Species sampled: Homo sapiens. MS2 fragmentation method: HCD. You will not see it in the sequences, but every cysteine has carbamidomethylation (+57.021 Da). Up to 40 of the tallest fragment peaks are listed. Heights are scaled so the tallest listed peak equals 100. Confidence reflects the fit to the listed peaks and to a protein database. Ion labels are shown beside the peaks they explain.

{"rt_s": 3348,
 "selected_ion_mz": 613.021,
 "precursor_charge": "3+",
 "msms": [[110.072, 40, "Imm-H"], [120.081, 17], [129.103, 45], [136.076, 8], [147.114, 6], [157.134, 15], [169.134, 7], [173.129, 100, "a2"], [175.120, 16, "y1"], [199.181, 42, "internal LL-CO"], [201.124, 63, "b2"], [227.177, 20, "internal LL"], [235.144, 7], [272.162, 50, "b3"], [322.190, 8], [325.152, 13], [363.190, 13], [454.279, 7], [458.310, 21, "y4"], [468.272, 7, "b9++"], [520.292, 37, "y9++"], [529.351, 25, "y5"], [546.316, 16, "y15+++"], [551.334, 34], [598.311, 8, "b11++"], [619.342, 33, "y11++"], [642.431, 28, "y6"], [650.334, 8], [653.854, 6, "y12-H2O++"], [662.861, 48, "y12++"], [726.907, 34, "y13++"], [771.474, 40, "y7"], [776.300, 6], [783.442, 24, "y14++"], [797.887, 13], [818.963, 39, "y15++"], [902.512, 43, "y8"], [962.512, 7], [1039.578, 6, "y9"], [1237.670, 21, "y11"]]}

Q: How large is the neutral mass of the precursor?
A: Taking the proton mass 1.00728 off the m/z and then multiplying by 3 gives 1836.041 Da.

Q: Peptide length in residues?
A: 17 amino acid residues.

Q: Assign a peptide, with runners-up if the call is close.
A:
- SIALKSPTHMEIAGLLR	0.99